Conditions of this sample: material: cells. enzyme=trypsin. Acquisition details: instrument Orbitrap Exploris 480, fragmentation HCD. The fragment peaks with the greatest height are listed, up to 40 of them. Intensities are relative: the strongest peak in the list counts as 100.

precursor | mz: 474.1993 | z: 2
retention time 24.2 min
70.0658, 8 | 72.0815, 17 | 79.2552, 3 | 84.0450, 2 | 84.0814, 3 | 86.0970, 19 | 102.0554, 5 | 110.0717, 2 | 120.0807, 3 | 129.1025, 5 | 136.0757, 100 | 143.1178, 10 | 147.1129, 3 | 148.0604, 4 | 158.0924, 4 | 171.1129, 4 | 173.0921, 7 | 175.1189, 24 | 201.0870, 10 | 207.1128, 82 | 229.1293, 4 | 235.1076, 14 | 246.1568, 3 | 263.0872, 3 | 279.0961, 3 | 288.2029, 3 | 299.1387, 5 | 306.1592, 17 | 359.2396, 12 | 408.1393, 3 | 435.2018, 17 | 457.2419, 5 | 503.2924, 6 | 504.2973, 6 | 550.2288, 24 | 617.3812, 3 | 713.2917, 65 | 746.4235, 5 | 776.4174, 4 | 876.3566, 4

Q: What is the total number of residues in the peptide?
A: Residues: 7.

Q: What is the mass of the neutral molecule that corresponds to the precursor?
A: First m/z − 1.00728, then × 2: 946.384 Da.

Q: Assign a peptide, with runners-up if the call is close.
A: AYYDEMR [0.99]

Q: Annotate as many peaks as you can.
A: 84.0450: immonium E-H2O | 102.0554: immonium E | 136.0757: immonium Y | 158.0924: y1-NH3 | 175.1189: y1 | 207.1128: a2 | 235.1076: b2 | 279.0961: internal YD | 306.1592: y2 | 408.1393: internal YDE | 435.2018: y3 | 550.2288: y4 | 713.2917: y5 | 876.3566: y6